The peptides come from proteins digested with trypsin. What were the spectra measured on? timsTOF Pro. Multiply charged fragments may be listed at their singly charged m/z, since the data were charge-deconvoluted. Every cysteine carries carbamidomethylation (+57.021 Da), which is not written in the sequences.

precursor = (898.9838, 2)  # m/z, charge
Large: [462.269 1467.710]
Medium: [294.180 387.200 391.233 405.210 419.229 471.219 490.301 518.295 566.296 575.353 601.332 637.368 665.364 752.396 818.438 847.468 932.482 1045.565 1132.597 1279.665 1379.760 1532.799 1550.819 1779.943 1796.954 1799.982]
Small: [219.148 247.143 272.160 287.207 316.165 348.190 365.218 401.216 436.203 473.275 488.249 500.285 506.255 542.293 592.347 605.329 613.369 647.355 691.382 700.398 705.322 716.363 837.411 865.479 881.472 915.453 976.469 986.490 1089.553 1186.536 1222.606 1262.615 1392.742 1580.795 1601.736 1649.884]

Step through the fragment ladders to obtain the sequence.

The precursor m/z of 898.9838 at charge 2+ translates to a neutral mass of 1795.953 Da.

Reading from the C-terminal end, the y series starts at water plus a proton (19.018):
y2 294.180: +275.162 = possibly F + K
y3 365.218: +71.038 = A
y4 462.269: +97.051 = P
y5 575.353: +113.084 = L/I
y7 818.438: +243.085 = possibly D + Q, or E + N, or G + W
y8 932.482: +114.044 = N
y9 1045.565: +113.083 = L/I
y10 1132.597: +87.032 = S
y11 1279.665: +147.068 = F
y12 1392.742: +113.077 = L/I
y14 1550.819: +158.077 = possibly A + S, or G + T
y15 1649.884: +99.065 = V
End of the y ladder to MH+: 147.08 = F

Starting from a proton (1.007), the b series reads from the N-terminus:
b2 247.143: +246.136 = possibly F + V
b3 348.190: +101.047 = T
b4 405.210: +57.020 = G
b5 518.295: +113.085 = L/I
b6 665.364: +147.069 = F
b7 752.396: +87.032 = S
b8 865.479: +113.083 = L/I
b 1222.606: +357.127 = a gap, not read here

These singly charged ions give only part of the sequence: FVTGLFSLN[gap 243.085]LPA[gap 275.162]. Read L as L or I.

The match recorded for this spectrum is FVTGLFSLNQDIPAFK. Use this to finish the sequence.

QD weighs 243.086, for the gap of 243.085.
FK weighs 275.163, for the gap of 275.162.
The whole peptide comes to 1795.951 Da, against 1795.953 measured.

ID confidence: 0.99
Peak identities: 219.15 = a2, 247.14 = b2, 272.16 = int(TGL), 294.18 = y2, 316.17 = int(PAF), 348.19 = b3, 365.22 = y3, 387.20 = b4-H2O, 405.21 = b4, 419.23 = int(TGLF), 462.27 = y4, 471.22 = int(LNQD), 490.30 = a5, 500.29 = b5-H2O, 518.30 = b5, 575.35 = y5, 637.37 = a6, 647.36 = b6-H2O, 665.36 = b6, 752.40 = b7, 818.44 = y7, 847.47 = b8-H2O, 865.48 = b8, 915.45 = y8-NH3, 932.48 = y8, 1045.57 = y9, 1132.60 = y10, 1222.61 = b11, 1279.67 = y11, 1392.74 = y12, 1532.80 = y14-H2O, 1550.82 = y14, 1649.88 = y15, 1796.95 = precursor